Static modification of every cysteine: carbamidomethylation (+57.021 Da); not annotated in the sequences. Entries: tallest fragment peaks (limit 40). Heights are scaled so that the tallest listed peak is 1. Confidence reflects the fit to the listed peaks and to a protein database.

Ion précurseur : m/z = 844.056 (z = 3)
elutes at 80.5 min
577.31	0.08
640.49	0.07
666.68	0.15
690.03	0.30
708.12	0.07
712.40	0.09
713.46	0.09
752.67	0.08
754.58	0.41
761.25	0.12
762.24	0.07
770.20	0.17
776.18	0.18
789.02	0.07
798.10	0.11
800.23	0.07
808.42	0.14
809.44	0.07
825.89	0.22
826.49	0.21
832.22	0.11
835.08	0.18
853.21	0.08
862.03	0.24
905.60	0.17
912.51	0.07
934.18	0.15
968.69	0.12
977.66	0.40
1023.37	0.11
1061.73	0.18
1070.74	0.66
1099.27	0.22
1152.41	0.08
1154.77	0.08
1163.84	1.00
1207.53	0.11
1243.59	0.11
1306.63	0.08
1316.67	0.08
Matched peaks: y4 (577.31), y7 (808.42), y9 (1023.37), y10 (1152.41), b13^2 (690.03), b14^2 (754.58), b15^2 (798.10), b16^2 (862.03), b17^2 (905.60), b18^2 (934.18), b19^2 (977.66), b20^2 (1070.74), b21^2 (1099.27), b22^2 (1163.84), b22^3 (776.18), b15-18^2 (789.02), b19-18^2 (968.69), b20-18^2 (1061.73), b22-18^2 (1154.77), y7 13C (809.44)
Interpretation: CARGNVLGNTHVVESQSGSWGEW - almost certain
Modifications: only the fixed ones; Elemental formula: C107H160N34O36S; Monoisotopic mass: 2529.1455 Da; Backbone bonds with an ion: 10 of 22; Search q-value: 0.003; Organism: Homo sapiens; Precursor neutral mass: 2529.146 Da; Specificity: one end was not made by the enzyme

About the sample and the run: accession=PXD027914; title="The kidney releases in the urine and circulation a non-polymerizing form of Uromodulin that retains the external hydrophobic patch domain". Organism: Homo sapiens. Sample conditions: method: Orbitrap Fusion Lumos, chymotrypsin digest, CID. Digestion enzyme: chymotrypsin. The fragments were produced by CID. MS2 resolution: low (0.5 m/z tolerance).